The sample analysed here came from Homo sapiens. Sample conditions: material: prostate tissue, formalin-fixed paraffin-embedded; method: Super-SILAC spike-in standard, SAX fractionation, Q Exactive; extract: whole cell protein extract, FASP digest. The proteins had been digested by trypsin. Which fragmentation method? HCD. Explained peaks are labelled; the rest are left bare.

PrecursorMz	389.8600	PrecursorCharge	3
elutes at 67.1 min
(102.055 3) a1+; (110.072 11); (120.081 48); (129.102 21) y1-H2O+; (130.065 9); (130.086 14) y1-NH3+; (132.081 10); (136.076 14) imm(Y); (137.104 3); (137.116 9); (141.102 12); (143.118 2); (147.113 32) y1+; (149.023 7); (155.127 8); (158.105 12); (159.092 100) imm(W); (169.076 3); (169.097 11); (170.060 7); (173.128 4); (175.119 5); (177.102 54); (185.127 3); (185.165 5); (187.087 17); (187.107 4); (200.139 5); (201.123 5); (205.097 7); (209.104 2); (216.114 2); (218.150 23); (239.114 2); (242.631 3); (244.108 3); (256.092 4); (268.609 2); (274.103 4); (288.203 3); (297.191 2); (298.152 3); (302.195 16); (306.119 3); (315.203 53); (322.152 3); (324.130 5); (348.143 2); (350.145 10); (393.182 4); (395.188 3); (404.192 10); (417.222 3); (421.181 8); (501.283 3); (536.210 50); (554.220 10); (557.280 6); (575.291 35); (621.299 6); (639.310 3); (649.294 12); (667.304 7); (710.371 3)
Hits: {"EGKWLN(+0.98)EYK": "weak, 40%", "something else": "weak, 60%"}
Measured neutral mass: 1166.558 Da